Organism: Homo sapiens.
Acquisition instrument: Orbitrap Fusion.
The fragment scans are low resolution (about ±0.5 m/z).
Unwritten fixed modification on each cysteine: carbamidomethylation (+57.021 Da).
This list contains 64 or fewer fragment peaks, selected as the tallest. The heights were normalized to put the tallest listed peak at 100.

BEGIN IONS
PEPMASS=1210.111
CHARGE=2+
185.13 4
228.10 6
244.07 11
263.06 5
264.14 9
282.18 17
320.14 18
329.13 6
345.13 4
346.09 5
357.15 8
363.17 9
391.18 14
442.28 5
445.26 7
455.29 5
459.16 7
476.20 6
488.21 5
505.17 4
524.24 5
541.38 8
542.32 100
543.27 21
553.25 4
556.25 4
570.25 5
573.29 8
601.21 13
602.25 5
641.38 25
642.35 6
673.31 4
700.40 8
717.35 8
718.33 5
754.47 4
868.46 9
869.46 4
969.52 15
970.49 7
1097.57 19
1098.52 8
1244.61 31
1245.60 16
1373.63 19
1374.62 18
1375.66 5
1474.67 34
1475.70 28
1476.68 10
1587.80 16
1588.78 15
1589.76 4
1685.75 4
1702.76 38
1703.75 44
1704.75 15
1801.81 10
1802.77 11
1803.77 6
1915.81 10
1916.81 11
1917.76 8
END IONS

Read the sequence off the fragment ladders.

The precursor appears at m/z 1210.111 with charge 2+; its neutral mass is 2418.207 Da.

Take water plus a proton (19.018) as the start and read the y series from the C-terminus:
y? 185.13: +166.11 = a gap of unknown composition
y? 282.18: +97.05 = P
y? 445.26: +163.08 = Y
y? 542.32: +97.06 = P
y? 641.38: +99.06 = V
y? 754.47: +113.09 = L/I
y? 868.46: +113.99 = N
y? 969.52: +101.06 = T
y? 1097.57: +128.05 = K/Q
y? 1244.61: +147.04 = F
y? 1373.63: +129.02 = E
y? 1474.67: +101.04 = T
y? 1587.80: +113.13 = L/I
y? 1702.76: +114.96 = D
y? 1801.81: +99.05 = V
y? 1915.81: +114.00 = N
End of the y ladder to MH+: 503.40 = a gap of unknown composition

The b ladder begins at 1.007 (a proton) and is read from the N-terminus:
b2 263.06: +262.05 = perhaps D + F, or D + M(+15.99), or M + M, or V + Y (order unknown)
b3 320.14: +57.08 = G
b4 391.18: +71.04 = A
b? 717.35: +326.17 = a gap consistent with Y + Y

Between the cleavages of b 391.18 and y 1915.81, by the precursor mass: 113.23 = L/I

So far the sequence reads [gap 262.05]GALNVDLTEF(K/Q)TNLVPYP[gap 166.11], with masses in place of the unread parts. L stands for leucine or isoleucine, which have the same mass.

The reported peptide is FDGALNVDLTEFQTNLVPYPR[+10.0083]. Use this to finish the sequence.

262.05 Da is FD, whose residues add up to 262.095.
166.11 Da is R[+10.0083], whose residues add up to 166.109.
Calculated mass 2418.209 Da; observed 2418.207 Da.

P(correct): 0.99
Fragment assignments: 185.13 = y1, 263.06 = b2, 264.14 = y2-H2O, 282.18 = y2, 320.14 = b3, 363.17 = a4, 391.18 = b4, 445.26 = y3, 476.20 = a5, 524.24 = y4-H2O, 542.32 = y4, 543.27 = y4 isotope, 601.21 = b6-NH3, 602.25 = b6-NH3 isotope, 641.38 = y5, 642.35 = y5 isotope, 700.40 = b7-NH3, 717.35 = b7, 754.47 = y6, 868.46 = y7, 869.46 = y7 isotope, 969.52 = y8, 970.49 = y8 isotope, 1097.57 = y9, 1098.52 = y9 isotope, 1244.61 = y10, 1245.60 = y10 isotope, 1373.63 = y11, 1374.62 = y11 isotope, 1474.67 = y12, 1475.70 = y12 isotope, 1587.80 = y13, 1588.78 = y13 isotope, 1685.75 = y14-NH3, 1702.76 = y14, 1703.75 = y14 isotope, 1801.81 = y15, 1802.77 = y15 isotope, 1915.81 = y16, 1916.81 = y16 isotope